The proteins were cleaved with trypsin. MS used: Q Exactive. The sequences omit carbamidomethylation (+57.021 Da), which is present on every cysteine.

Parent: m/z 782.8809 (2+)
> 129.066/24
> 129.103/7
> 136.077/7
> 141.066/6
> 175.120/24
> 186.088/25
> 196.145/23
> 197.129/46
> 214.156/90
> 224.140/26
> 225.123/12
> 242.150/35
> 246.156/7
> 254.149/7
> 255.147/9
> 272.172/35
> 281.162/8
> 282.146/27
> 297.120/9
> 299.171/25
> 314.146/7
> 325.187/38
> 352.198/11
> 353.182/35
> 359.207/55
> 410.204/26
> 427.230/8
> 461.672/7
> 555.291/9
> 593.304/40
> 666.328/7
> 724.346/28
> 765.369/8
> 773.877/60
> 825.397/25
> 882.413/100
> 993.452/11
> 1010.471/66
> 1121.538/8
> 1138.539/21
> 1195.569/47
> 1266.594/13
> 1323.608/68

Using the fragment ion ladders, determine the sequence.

The precursor appears at m/z 782.8809 with charge 2+; its neutral mass is 1563.747 Da.

The y ions, taken from the C-terminus, build up from water plus a proton (19.018):
y1 175.120: +156.102 = R
y2 272.172: +97.052 = P
y3 359.207: +87.035 = S
y5 593.304: +234.097 = a gap (could be A + Y, or F + S, or H + P, in either order)
y6 724.346: +131.042 = M
y7 825.397: +101.051 = T
y8 882.413: +57.016 = G
y9 1010.471: +128.058 = Q
y10 1138.539: +128.068 = Q
y11 1195.569: +57.030 = G
y12 1266.594: +71.025 = A
y13 1323.608: +57.014 = G
Subtracting the last y ion from MH+: 241.15 = a gap (could be L/I + Q, in either order)

The b series is read from the N-terminus and starts from a proton (1.007):
b2 242.150: +241.143 = a gap (could be L/I + Q, in either order)
b3 299.171: +57.021 = G
b? 427.230: +128.059 = a gap (could be Q, or A + G, in either order)
b? 555.291: +128.061 = Q

Together the steps give {241.143}GAGQQGTM{234.097}SPR, with each open stretch written as its mass.

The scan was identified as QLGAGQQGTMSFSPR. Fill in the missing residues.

241.143 = QL (calculated 241.143)
234.097 = SF (calculated 234.100)
Its calculated mass is 1563.746 Da, and the precursor gives 1563.747.

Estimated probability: 99%
Ions assigned: 175.120: y1 | 272.172: y2 | 359.207: y3 | 593.304: y5 | 724.346: y6 | 825.397: y7 | 882.413: y8 | 1010.471: y9 | 1138.539: y10 | 1195.569: y11 | 1266.594: y12 | 1323.608: y13 | 242.150: b2 | 299.171: b3 | 427.230: b5 | 555.291: b6 | 255.147: y2-NH3 | 993.452: y9-NH3 | 224.140: b2-H2O | 225.123: b2-NH3 | 281.162: b3-H2O | 282.146: b3-NH3 | 352.198: b4-H2O | 353.182: b4-NH3 | 410.204: b5-NH3 | 666.328: b7-NH3 | 214.156: a2 | 773.877: precursor-H2O^2 | 129.066: int GA | 186.088: int GQ | 314.146: int GQQ